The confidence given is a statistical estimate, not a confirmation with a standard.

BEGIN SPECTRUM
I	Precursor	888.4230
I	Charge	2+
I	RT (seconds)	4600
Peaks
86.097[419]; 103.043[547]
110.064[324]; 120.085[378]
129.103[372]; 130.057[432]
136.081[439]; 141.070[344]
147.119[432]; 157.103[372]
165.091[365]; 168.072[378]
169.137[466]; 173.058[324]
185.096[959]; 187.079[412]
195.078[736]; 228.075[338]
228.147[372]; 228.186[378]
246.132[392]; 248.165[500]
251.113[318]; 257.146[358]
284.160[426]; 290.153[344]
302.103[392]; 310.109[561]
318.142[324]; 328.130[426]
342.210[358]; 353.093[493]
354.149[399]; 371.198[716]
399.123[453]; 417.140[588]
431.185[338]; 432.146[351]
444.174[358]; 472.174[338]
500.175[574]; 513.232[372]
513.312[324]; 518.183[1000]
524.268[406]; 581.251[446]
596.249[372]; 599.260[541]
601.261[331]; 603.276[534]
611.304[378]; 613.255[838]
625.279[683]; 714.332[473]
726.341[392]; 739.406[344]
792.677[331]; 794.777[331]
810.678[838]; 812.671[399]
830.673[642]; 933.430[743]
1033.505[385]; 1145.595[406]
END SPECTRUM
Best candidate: DGEDTIIVPSVSDDDAK (confidence 0.90)
Elemental formula: C73H118N18O33; Monoisotopic mass: 1774.8109 Da; Bonds covered: 7 of 16; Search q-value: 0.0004; Stretches of unproven order: D1-G2, I7-V8, P9-A16
Assigned peaks:
- 147.12: y1
- 933.43: y9
- 1145.60: y11
- 173.06: b2
- 302.10: b3
- 417.14: b4
- 518.18: b5
- 129.10: y1-H2O
- 431.19: y4-NH3
- 399.12: b4-H2O
- 500.18: b5-H2O
- 613.26: b6-H2O
- 726.34: b7-H2O
- 284.16: internal-VPS
- 371.20: internal-PSVS
- 601.26: internal-PSVSDD
- 86.10: immonium L/I

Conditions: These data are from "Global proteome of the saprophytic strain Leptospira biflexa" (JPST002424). Conditions of this sample: organism: Leptospira biflexa; strain: serovar Patoc strain Patoc 1 (Paris); fraction: gel section 9. Proteolysis: trypsin. The instrument in this experiment was Q Exactive.